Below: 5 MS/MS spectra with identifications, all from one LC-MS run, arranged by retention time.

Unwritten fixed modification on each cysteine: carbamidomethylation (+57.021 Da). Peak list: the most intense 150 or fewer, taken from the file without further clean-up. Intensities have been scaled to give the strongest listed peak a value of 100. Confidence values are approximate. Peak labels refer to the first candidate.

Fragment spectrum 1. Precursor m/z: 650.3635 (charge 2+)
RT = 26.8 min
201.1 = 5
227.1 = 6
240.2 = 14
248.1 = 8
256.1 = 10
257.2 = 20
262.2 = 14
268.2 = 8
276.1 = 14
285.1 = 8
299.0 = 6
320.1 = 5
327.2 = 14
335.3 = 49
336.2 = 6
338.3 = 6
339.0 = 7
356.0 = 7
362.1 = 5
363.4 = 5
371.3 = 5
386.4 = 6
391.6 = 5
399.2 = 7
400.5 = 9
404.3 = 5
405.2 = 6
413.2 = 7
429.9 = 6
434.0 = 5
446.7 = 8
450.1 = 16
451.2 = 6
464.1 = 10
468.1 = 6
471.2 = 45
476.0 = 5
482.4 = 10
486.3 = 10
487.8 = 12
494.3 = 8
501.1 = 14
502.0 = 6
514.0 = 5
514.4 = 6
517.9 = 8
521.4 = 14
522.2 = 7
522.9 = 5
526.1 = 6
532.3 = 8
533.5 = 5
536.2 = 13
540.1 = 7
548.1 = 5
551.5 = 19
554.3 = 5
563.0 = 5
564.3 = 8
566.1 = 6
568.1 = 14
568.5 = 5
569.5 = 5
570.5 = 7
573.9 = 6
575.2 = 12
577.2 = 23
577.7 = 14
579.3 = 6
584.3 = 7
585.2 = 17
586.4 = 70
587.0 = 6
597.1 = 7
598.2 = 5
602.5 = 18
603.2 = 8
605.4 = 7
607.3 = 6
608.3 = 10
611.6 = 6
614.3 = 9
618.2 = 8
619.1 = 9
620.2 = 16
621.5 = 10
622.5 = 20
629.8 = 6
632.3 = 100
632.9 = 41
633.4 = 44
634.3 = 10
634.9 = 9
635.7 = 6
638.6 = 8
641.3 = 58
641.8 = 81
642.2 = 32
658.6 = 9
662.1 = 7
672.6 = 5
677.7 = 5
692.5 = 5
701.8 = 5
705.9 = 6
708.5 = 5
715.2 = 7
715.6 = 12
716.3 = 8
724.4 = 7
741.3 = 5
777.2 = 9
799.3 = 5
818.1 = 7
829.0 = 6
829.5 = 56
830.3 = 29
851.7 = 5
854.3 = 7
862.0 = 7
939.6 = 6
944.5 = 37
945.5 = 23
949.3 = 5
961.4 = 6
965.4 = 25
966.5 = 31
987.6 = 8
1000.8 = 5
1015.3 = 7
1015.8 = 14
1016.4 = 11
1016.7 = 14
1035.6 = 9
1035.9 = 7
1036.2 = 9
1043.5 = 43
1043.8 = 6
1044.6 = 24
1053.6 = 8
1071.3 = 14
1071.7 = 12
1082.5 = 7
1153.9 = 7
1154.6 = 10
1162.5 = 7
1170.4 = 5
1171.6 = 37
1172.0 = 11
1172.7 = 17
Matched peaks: y2+ +TK (248.1), y3+ +S (335.3), y8+ (829.5), y9+ +D (944.5), y10+ +V (1043.5), y11+ +Q (1171.6), y11++ (586.4), b2+ +KQ (257.2), b4+ +VD (471.2), b5+ +N (585.2), b9+ (965.4), y11-NH3+ (1154.6), b2-NH3+ (240.2), b10-NH3+ (1035.6), a6+ (614.3), b11++ or y11-H2O++ (577.2), prec-H2O++ (641.8), y8+ 13C (830.3), y9+ 13C (945.5)
Assignment: KQVDNGPLISTK
Confidence: 99%
Precursor mass error: -5.4 ppm
Bond coverage: 7 of 11
Protein match: MABP domain-containing protein (AB1Y20_007908, A0AB34IS77)
Residues: 139-150

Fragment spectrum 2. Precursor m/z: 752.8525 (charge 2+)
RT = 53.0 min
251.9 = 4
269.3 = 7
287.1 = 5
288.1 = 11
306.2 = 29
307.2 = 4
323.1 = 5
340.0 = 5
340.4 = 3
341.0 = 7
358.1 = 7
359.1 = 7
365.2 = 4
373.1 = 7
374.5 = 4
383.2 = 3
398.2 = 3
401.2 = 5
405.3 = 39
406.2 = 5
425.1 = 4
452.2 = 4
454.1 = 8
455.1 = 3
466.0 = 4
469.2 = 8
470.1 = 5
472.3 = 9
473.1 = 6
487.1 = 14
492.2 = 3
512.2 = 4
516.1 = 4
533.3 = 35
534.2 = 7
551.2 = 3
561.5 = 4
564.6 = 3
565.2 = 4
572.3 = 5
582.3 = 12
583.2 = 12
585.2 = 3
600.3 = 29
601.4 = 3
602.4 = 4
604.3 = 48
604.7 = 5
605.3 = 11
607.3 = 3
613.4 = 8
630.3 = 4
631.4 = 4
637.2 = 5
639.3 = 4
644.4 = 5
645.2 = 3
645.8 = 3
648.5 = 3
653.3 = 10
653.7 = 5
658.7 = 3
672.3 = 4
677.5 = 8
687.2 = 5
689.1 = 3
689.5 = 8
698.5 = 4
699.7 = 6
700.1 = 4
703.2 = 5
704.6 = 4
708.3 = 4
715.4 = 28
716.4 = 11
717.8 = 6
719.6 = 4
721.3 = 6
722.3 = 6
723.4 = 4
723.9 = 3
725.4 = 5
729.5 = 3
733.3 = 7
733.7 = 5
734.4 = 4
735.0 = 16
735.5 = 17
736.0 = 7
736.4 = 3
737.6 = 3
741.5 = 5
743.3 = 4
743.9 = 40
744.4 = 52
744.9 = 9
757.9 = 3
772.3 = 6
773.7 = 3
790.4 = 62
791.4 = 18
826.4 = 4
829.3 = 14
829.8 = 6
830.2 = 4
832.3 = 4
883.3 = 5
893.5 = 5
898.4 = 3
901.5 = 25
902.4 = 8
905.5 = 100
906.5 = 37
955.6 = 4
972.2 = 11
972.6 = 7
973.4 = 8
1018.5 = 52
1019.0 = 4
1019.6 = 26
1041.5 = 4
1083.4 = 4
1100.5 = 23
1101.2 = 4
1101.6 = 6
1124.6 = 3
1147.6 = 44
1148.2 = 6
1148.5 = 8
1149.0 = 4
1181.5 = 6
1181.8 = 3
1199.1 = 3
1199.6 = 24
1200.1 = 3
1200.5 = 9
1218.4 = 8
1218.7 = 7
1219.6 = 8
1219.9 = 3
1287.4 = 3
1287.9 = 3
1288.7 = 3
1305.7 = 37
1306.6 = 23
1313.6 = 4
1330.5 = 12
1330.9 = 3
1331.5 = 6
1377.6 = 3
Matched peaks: y2+ +MR (306.2), y3+ +V (405.3), y4+ +Q (533.3), y5+ +A (604.3), y6+ +E (733.3), y7+ +G (790.4), y8+ +D (905.5), y9+ +I (1018.5), y10+ +E (1147.6), y11+ +A (1218.7), y12+ +S (1305.7), y12++ (653.3), b3+ +AQS (287.1), b5+ +AE (487.1), b6+ +I (600.3), b7+ +D (715.4), b9+ +GE (901.5), b10+ +A (972.6), b11+ +Q (1100.5), b12+ +V (1199.6), b13+ +M (1330.5), y2-H2O+ (288.1), y12-NH3+ (1288.7), b5-H2O+ (469.2), b6-H2O+ (582.3), b13-NH3+ (1313.6), prec-H2O++ (743.9), y3+ 13C (406.2), y4+ 13C (534.2), b6+ 13C (601.4), y7+ 13C (791.4), b9+ 13C (902.4), y8+ 13C (906.5), y12+ 13C (1306.6)
Assignment: AQSAEIDGEAQVMR
Confidence: 99%
Precursor mass error: -5.5 ppm
Bond coverage: 12 of 13
Protein match: Major vault protein (AB1Y20_020887, A0AB34JZD3)
Residues: 746-759

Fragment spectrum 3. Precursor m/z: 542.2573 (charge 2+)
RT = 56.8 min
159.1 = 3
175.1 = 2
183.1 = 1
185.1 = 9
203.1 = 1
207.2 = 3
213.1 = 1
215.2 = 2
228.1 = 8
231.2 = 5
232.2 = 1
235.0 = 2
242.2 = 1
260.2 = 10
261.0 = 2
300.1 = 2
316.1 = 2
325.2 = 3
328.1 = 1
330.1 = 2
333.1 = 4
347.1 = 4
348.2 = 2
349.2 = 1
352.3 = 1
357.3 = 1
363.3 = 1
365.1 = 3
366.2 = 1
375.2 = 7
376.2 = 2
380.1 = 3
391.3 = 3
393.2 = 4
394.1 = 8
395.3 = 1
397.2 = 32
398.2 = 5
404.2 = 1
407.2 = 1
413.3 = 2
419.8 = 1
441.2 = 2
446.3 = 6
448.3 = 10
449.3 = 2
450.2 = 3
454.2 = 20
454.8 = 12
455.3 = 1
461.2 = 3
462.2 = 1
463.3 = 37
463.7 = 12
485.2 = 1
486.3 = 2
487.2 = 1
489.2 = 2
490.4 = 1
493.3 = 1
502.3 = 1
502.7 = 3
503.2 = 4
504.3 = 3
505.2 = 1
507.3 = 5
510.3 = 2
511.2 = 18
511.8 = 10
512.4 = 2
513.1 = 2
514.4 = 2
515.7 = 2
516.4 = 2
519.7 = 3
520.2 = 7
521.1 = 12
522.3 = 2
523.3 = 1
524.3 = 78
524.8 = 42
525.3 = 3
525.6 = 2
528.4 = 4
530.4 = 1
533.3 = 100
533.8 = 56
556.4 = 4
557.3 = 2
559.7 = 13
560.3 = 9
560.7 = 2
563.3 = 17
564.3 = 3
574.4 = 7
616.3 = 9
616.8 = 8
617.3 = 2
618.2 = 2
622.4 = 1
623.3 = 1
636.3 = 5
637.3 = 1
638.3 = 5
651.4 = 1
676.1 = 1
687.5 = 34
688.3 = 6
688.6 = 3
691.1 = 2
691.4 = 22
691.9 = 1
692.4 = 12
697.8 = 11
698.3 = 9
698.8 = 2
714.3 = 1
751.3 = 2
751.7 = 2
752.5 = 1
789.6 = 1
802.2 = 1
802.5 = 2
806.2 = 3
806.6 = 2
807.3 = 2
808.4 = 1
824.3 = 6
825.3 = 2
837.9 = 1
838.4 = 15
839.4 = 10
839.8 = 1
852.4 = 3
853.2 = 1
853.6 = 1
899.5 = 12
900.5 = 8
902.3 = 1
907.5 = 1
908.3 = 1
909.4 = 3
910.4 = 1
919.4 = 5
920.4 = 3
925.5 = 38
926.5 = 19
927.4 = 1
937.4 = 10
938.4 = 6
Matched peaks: y2+ +LK (260.2), y3+ +M (391.3), y4+ +G (448.3), y5+ +D (563.3), y6+ +Q (691.4), y7+ +F (838.4), y8+ +S (925.5), y8++ (463.3), b2+ +GT (159.1), b4+ +SF (393.2), b5+ +Q (521.1), b6+ +D (636.3), b8+ +GM (824.3), b9+ +L (937.4), y8-H2O++ (454.2), b3-H2O+ (228.1), b4-H2O+ (375.2), b5-H2O+ (503.2), b8-H2O+ (806.2), b9-H2O+ (919.4), a9+ (909.4), prec-H2O++ (533.3), y4+ 13C (449.3), b5+ 13C (522.3), y5+ 13C (564.3), b6+ 13C (637.3), b8+ 13C (825.3), y7+ 13C (839.4), y8+ 13C (926.5), b9+ 13C (938.4)
Assignment: GTSFQDGMLK
Confidence: 99%
Precursor mass error: -6.1 ppm
Bond coverage: 8 of 9
Protein match: magnesium chelatase (AB1Y20_016567, A0AB34ICV3)
Residues: 220-229

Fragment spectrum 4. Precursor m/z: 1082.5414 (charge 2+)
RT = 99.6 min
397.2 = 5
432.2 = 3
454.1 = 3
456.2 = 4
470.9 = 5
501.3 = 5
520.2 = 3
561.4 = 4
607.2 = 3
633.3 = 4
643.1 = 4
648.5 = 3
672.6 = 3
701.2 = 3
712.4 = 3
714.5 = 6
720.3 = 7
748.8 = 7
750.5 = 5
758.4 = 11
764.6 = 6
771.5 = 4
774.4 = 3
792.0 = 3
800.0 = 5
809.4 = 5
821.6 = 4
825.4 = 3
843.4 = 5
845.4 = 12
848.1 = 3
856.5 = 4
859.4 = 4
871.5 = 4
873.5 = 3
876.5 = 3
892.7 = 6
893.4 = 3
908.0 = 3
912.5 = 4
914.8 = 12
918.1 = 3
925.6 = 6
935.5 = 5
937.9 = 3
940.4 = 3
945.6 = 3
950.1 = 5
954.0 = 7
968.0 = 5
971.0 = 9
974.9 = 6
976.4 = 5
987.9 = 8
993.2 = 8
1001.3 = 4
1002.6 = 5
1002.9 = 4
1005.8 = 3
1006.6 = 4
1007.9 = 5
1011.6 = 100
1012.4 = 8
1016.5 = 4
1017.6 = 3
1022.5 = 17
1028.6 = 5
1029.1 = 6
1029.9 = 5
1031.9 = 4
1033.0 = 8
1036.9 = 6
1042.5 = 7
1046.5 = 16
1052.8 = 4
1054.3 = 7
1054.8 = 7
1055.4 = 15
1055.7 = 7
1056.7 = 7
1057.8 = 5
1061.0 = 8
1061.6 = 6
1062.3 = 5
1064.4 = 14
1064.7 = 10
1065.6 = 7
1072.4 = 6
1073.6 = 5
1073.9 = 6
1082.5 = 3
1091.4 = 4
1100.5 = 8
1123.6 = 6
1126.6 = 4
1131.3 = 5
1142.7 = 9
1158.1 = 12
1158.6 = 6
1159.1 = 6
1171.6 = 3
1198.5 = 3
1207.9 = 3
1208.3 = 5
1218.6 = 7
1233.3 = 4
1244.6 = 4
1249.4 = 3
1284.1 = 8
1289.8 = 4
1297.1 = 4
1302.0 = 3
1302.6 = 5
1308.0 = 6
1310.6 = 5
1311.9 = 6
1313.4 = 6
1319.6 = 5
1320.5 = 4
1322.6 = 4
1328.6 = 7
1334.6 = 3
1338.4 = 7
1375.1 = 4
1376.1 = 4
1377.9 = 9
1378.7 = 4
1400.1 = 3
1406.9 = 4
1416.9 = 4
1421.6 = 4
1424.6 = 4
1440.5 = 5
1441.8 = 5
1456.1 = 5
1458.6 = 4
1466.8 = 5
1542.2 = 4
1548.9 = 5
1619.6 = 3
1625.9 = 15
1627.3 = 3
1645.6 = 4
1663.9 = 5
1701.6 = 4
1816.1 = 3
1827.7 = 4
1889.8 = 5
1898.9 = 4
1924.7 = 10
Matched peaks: y5+ (501.3), y9+ (843.4), y12+ +ADA (1100.5), y14+ +DL (1328.6), y15+ +L (1441.8), y17+ +PS (1625.9), y20+ +PSD (1924.7), y21++ +P (1011.6), b11+ (1064.4), b18+ (1663.9), y9-H2O+ (825.4), y14-H2O+ (1310.6), b11-H2O+ (1046.5), y19++ or y10+ (914.8)
Assignment: AAPPSDPSLDLADALSAAPAASR
Confidence: 99%
Precursor mass error: -5.8 ppm
Bond coverage: 8 of 22
Protein match: Bifunctional lysine-specific demethylase and histidyl-hydroxylase (AB1Y20_006963, A0AB34J279)
Residues: 36-58

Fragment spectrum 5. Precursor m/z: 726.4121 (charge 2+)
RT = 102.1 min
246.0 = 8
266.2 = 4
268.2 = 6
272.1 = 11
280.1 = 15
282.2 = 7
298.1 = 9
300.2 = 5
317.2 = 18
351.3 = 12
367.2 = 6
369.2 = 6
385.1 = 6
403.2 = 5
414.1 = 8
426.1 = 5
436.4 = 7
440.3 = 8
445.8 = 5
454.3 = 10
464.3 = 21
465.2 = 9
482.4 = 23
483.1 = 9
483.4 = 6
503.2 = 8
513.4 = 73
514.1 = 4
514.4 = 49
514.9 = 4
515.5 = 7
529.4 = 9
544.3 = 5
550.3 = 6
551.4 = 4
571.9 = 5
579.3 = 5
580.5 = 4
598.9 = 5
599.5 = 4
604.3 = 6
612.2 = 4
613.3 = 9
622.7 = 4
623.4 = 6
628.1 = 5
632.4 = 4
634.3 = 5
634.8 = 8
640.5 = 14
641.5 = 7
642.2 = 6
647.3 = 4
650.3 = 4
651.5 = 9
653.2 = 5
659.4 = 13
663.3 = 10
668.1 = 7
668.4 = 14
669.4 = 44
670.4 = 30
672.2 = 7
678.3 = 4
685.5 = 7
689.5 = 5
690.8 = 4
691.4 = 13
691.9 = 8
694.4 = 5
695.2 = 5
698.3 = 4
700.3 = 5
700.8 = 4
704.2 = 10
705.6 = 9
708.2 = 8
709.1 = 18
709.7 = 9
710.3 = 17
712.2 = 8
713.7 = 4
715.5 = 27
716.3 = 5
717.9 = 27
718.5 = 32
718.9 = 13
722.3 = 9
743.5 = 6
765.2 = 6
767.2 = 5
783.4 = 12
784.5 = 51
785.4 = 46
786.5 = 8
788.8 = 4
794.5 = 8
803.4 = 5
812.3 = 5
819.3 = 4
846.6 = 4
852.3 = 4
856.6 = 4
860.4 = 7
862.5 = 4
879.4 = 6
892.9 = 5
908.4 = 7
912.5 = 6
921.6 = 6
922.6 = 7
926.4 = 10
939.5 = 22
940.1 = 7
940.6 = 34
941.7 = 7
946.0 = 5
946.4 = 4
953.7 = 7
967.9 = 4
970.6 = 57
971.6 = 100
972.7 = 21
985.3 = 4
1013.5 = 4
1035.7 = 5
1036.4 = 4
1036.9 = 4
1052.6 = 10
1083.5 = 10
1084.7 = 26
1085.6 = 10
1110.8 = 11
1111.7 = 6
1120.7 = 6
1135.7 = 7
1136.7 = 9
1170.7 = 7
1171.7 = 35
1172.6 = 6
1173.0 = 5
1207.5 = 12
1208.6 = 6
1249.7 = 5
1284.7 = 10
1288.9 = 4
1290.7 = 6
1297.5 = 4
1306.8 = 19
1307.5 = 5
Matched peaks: y3+ +AVK (317.2), y5+ +PV (513.4), y7+ +GV (669.4), y8+ +D (784.5), y9+ +W (970.6), y10+ +L (1083.5), y11+ +S (1170.7), b3+ +APL (282.2), b4+ +S (369.2), b5+ +L (482.4), b6+ +W (668.4), b7+ +D (783.4), b9+ +GV (939.5), b11+ +PV (1135.7), y3-NH3+ (300.2), b4-H2O+ (351.3), b5-H2O+ (464.3), b9-H2O+ (921.6), a5+ (454.3), a6+ (640.5)
Assignment: APLSLWDGVPVAVK
Confidence: 99%
Precursor mass error: -6.0 ppm
Bond coverage: 7 of 13
Protein match: Amidase domain-containing protein (AB1Y20_007345, A0AB34IWY3)
Residues: 214-227

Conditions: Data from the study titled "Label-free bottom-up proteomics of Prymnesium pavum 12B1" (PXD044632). Derived from Prymnesium parvum. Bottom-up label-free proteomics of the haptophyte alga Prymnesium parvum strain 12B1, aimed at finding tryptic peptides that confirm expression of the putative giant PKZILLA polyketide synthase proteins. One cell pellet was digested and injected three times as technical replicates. The sample: strain: 12B1; material: lyophilized cell pellet; extract: tryptic peptides (urea/SDS lysate). Cleavage enzyme: trypsin. The spectra come from Orbitrap Fusion, and fragmentation was by CID. Fragments were measured at unit resolution, so match them within 0.5 m/z.